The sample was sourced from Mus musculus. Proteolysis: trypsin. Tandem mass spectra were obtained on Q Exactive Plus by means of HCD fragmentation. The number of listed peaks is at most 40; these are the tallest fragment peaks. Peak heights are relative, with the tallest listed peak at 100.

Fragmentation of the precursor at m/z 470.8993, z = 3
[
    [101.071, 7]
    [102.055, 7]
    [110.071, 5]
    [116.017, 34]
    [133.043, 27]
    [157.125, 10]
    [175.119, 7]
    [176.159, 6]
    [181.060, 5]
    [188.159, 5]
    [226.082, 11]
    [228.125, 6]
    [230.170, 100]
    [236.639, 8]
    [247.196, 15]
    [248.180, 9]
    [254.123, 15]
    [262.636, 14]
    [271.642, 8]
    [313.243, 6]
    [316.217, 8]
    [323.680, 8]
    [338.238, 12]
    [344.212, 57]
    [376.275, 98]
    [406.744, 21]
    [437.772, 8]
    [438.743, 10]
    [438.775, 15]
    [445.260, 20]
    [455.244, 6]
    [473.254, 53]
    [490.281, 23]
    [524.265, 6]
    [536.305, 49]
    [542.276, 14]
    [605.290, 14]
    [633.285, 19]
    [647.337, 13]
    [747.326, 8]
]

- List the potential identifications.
  1) [TMT6plex]-NEC[Carbamidomethyl]NQC[Carbamidomethyl]K[TMT6plex] - 99%

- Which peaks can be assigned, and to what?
  101.07 → immonium Q
102.06 → immonium E
133.04 → immonium C(cam)
230.17 → intact tag
316.22 → a1
344.21 → b1
376.28 → y1
445.26 → a2
455.24 → b2-18
473.25 → b2
536.31 → y2
605.29 → a3
633.29 → b3
647.34 → y3-17
747.33 → b4

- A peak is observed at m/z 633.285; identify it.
  The peak at m/z 633.285 is the ion b3, which here means the first 3 residues (NEC), charge 1+.